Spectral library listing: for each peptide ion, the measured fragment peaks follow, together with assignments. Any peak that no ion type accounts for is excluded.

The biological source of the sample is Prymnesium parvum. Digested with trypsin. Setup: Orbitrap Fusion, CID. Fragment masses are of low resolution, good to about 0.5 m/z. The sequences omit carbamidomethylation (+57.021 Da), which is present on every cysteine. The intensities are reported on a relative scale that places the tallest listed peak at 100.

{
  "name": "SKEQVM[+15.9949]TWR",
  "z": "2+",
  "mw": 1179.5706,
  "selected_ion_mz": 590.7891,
  "mz_array": [175.1,198.1,216.1,327.2,343.2,345.1,361.3,456.3,462.2,463.1,473.3,555.4,572.3,582.3,609.3,610.3,708.4,709.3,719.3,820.4,836.4,837.5,947.4,965.5,966.5,1006.5,1007.4],
  "intensity_array": [6,7,32,13,8,23,12,8,23,8,7,9,17,48,35,9,29,10,7,4,48,20,4,100,45,6,4],
  "ann": ["y1","b2-18","b2","b3-18","y2-18","b3","y2","b4-17","y3","y3+i","b4","b5-17","b5","p-18^2","y4","y4+i","y5","y5+i","b6","b7","y6","y6+i","y7-18","y7","y7+i","b8","b8+i"]
}
Reliability: secure

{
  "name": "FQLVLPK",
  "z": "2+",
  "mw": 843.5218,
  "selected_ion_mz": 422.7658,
  "mz_array": [147.2,226.2,244.2,248.1,259.1,276.1,357.3,389.2,456.4,488.3,569.5,573.5,601.4,697.4],
  "intensity_array": [1,3,18,2,15,60,12,13,17,7,100,2,8,5],
  "ann": ["y1","y2-18","y2","a2","b2-17","b2","y3","b3","y4","b4","y5","a5","b5","y6"]
}
Reliability: secure